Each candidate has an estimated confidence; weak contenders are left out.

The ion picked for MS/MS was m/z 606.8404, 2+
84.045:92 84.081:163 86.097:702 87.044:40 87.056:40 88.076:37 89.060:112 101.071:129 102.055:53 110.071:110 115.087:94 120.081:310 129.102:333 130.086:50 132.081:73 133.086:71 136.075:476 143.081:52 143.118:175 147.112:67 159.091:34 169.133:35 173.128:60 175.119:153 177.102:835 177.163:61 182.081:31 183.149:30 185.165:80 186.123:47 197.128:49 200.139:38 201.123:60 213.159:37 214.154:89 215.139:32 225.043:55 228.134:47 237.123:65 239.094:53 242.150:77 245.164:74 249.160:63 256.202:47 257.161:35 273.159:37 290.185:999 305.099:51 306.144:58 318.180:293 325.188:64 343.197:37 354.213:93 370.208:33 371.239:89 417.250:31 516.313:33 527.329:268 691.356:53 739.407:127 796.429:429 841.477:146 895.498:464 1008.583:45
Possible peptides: {"[Carbamidomethyl]-FLVGPDGVPVR": 0.85}
Mods: carbamidomethylation on the N-terminus
Formula: C56H89N15O15
Precursor error: -0.0 ppm
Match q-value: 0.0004
Measured neutral mass: 1211.666 Da
Peak annotations: 290.185 a2 | 177.102 a1 | 86.097 immonium L/I | 895.498 y9 | 796.429 y8 | 120.081 immonium F | 318.180 b2 | 527.329 y5 | 175.119 y1 | 739.407 y7 | 354.213 y3-NH3 | 371.239 y3 | 185.165 int. LV-CO | 197.128 int. VP | 1008.583 y10 | 213.159 int. LV | 257.161 y2-NH3 | 169.133 int. VP-CO | 370.208 y7++ | 417.250 b3

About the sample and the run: Recorded for this sample: material: lung. Protein cleavage by trypsin. Peptides were fragmented with HCD.